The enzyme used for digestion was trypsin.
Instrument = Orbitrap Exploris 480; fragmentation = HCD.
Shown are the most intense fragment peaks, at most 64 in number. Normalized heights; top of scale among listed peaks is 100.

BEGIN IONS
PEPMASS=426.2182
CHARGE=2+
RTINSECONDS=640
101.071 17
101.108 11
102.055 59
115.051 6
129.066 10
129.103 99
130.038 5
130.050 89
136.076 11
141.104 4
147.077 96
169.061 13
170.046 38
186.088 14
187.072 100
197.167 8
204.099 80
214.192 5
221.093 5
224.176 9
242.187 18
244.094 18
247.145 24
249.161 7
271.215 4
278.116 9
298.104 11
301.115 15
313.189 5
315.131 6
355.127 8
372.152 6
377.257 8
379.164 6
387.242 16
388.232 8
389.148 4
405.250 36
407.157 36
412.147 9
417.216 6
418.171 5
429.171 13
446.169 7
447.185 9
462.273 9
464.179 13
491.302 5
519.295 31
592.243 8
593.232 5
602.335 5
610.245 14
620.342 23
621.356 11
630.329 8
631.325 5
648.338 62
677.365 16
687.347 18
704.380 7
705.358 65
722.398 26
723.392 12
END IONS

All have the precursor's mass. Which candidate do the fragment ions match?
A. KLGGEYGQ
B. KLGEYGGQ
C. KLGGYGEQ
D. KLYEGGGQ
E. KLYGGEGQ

KLYGGEGQ, candidate E. Matching the b and y ions to the spectrum gives 6 for A, 6 for B, 5 for C, 8 for D and 10 for E.

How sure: high, 99%
Marked peaks:
y1	147.08
y2	204.10
y5	447.19
y6	610.25
b2	242.19
b3	405.25
b4	462.27
b5	519.30
b6	648.34
b7	705.36
y1-H2O	129.07
y1-NH3	130.05
y2-H2O	186.09
y2-NH3	187.07
y3-H2O	315.13
y4-H2O	372.15
y5-H2O	429.17
y6-H2O	592.24
b2-H2O	224.18
b3-H2O	387.24
b6-H2O	630.33
b7-H2O	687.35
a1	101.11
a2	214.19
a3	377.26
a5	491.30
a6	620.34
a7	677.37
p-H2O++	417.22
int GG	115.05
int YG	221.09
int GGE	244.09
int YGG	278.12
int GGEG	301.12
int YGGE	407.16
Q immonium	101.07
E immonium	102.06
Y immonium	136.08